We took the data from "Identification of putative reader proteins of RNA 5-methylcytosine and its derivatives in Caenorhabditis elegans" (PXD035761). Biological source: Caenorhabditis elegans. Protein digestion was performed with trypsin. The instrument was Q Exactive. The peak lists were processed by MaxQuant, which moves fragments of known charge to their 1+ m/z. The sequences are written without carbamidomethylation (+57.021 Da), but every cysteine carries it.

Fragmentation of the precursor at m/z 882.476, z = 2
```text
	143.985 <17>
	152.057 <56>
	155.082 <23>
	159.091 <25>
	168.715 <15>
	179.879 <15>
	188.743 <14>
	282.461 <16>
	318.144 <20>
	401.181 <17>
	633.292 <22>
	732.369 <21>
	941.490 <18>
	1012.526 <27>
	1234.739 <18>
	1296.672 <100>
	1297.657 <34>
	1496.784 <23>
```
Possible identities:
* GPISIGLNANTLQFYR | 90%
Modifications: none | Elemental formula: C80H126N22O23 | Theoretical neutral mass: 1762.9366 Da | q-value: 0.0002 | Protein match: Cathepsin F (tag-196, O16454) | Protein positions: 391-406 | Protein's organism: Caenorhabditis elegans | Order not fixed by the main ion series: G1-P2, S4-I5, G6-N8, N10-R16
Peak labels:
mz,ion
941.490,y7
1012.526,y8
1296.672,y11
1496.784,y13
155.082,b2
401.181,internal NANT